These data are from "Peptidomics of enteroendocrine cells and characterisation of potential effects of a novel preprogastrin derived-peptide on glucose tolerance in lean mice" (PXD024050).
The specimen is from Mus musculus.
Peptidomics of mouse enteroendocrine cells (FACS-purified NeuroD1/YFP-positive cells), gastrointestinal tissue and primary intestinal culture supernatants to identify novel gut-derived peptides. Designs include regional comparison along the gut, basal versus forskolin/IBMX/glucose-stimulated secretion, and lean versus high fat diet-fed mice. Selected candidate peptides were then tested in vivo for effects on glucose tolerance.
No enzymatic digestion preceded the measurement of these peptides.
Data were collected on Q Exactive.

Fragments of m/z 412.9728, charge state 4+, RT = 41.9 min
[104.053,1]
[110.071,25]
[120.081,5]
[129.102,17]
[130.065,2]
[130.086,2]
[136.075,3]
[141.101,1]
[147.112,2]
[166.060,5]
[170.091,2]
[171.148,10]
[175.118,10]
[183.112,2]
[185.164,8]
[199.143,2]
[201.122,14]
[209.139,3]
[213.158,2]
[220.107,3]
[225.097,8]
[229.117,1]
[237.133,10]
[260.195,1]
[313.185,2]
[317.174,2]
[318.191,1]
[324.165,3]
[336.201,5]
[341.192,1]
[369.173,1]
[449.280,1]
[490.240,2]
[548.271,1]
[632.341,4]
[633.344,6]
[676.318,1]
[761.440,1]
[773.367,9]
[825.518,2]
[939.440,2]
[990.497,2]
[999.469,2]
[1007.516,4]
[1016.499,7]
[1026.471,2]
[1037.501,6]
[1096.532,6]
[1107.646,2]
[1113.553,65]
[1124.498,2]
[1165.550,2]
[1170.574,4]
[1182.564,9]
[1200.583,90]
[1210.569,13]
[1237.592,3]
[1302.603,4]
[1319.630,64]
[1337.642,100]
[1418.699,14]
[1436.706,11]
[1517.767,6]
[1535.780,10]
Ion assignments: y1+ +R 175.118, y3+ +WE 490.240, y4+ +W 676.318, y5+ +P 773.367, y7+ +SR 1016.499, y8+ +P 1113.553, y9+ +S 1200.583, y10+ +H 1337.642, y11+ +V 1436.706, y12+ +V 1535.780, b2+ +IV 213.158, b4+ +VH 449.280, y7-NH3+ 999.469, y8-NH3+ 1096.532, y8-H2O++ 548.271, y9-H2O+ 1182.564, y10-H2O+ 1319.630, y11-H2O+ 1418.699, y12-H2O+ 1517.767, a2+ 185.164, internal-VV-CO 171.148, internal-VV 199.143, internal-VH-CO 209.139, internal-HS 225.097, internal-VH 237.133, internal-VHS 324.165, internal-VVH 336.201, internal-PSR 341.192, Imm-H 110.071
Peptide: IVVHSPSRPWWER (prob. 0.99)
Matched intensity: 80% | Bonds covered: 10 of 12 | Source protein: Alpha-amylase 1 (Amy1, P00687) | Location: 64-76 | Protein's organism: Mus musculus | Observed mass: 1647.862 Da | Order not shown by the fragments: S7-R8, W11-E12